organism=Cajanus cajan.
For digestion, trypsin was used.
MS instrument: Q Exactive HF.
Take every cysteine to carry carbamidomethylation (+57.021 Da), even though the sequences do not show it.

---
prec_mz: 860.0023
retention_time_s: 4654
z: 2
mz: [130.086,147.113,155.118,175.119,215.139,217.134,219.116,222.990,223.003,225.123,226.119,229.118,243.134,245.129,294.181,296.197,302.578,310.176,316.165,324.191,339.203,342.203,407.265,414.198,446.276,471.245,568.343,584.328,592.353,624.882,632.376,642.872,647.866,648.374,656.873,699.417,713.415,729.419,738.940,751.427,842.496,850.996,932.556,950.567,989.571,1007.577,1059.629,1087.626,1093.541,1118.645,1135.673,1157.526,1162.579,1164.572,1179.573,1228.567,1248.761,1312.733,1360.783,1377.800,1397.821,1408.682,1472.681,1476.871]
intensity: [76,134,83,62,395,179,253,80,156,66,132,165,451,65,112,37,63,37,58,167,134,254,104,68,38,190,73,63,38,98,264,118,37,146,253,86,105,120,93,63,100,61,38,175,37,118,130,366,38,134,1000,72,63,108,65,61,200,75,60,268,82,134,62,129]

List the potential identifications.
ELVELPLRHPQLFK
Confidence: 0.99
Not ruled out: none found

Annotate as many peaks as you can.
y1-NH3+ at 130.09 | y1+ at 147.11 | a2+ at 215.14 | b2-H2O+ at 225.12 | internal PQ at 226.12 | internal VE at 229.12 | b2+ at 243.13 | y2+ at 294.18 | b3-H2O+ at 324.19 | internal PQL at 339.20 | b3+ at 342.20 | y3+ at 407.27 | b4+ at 471.25 | y9++ at 568.34 | b5+ at 584.33 | y10++ at 624.88 | y5+ at 632.38 | b11-H2O++ at 647.87 | b11++ at 656.87 | b12++ at 713.42 | internal PLRHPQ at 729.42 | y12++ at 738.94 | prec-H2O++ at 851.00 | b8-H2O+ at 932.56 | b8+ at 950.57 | a9+ at 1059.63 | b9+ at 1087.63 | y9-NH3+ at 1118.65 | y9+ at 1135.67 | y10+ at 1248.76 | b11+ at 1312.73 | y11-NH3+ at 1360.78 | y11+ at 1377.80 | y12+ at 1476.87

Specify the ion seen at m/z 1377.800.
The ion observed at m/z 1377.800 is y11+. It represents the last 11 residues (ELPLRHPQLFK), charge 1+.

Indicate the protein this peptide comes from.
Cell division cycle protein 48 isogeny (KK1_022204, A0A151TNG4), residues 222 to 235 (shared; other genes: 4).

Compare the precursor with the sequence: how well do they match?
theoretical_mz=860.0012; error=+1.2 ppm.